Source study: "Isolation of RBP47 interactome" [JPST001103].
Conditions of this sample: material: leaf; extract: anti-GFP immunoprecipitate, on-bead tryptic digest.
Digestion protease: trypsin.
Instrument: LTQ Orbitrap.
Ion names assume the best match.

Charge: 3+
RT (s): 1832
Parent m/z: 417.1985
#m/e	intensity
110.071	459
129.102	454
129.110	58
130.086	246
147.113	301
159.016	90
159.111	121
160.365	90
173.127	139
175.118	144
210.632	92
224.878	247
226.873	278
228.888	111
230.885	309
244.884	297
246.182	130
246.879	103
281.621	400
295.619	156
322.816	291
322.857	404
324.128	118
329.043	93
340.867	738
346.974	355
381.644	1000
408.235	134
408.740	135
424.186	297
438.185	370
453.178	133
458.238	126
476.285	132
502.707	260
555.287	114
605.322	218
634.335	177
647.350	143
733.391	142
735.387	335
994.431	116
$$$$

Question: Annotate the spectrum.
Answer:
147.11  y1 +K
246.18  y2 +V
453.18  b4
295.62  b5^2 +H
324.13  b6^2 +G
381.64  b7^2 +D
438.19  b8^2 +L
502.71  b9^2 +E
129.10  y1-H2O
130.09  y1-NH3
110.07  imm(H)

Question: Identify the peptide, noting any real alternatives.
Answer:
1) HEEGHGDLEVK [99%]

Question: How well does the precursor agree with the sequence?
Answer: From the calculated m/z, 417.1984, an error of +0.2 ppm follows.